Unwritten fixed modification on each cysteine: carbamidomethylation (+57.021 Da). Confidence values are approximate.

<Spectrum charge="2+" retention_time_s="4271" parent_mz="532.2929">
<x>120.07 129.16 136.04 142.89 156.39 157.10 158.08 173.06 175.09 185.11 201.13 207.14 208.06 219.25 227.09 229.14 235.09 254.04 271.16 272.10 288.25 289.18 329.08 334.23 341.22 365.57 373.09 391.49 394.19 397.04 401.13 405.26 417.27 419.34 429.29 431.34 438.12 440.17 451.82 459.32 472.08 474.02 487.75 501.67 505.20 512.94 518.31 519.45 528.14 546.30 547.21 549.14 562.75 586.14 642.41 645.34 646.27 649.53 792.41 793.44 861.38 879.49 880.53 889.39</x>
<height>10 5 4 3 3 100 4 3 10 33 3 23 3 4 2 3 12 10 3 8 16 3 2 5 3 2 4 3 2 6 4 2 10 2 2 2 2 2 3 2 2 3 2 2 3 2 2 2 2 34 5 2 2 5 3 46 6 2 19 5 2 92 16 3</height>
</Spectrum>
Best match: AISFVEELR
How sure: 0.99
Monoisotopic mass: 1062.5710 Da
Explained intensity: 74%
Cleavages seen: 7 of 8
Protein: Type II toxin-antitoxin system RelE/ParE family toxin (HKX05_05120, A0A7Y7QZX1)
Position in protein: 28-36
Neutral mass: 1062.571 Da
Residues whose order the peaks leave open: A1-I2
Peak annotations: imm F = 120.07, a2 or y1-H2O = 157.10, y1 = 175.09, b2 = 185.11, b3-H2O = 254.04, y2-NH3 = 271.16, b3 = 272.10, y2 = 288.25, b4-H2O = 401.13, y3 = 417.27, b4 = 419.34, b5 = 518.31, y4 = 546.30, y4 13C = 547.21, y5 = 645.34, y5 13C = 646.27, y6 = 792.41, y6 13C = 793.44, y7 = 879.49, y7 13C = 880.53, b8 = 889.39

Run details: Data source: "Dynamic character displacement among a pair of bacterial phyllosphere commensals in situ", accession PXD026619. The study's record names Rhizobium sp. Leaf68 and Sphingomonas sp. Leaf257. Protease for the digest: trypsin. Setup: Orbitrap Fusion, HCD. Fragment tolerance: 0.5 m/z.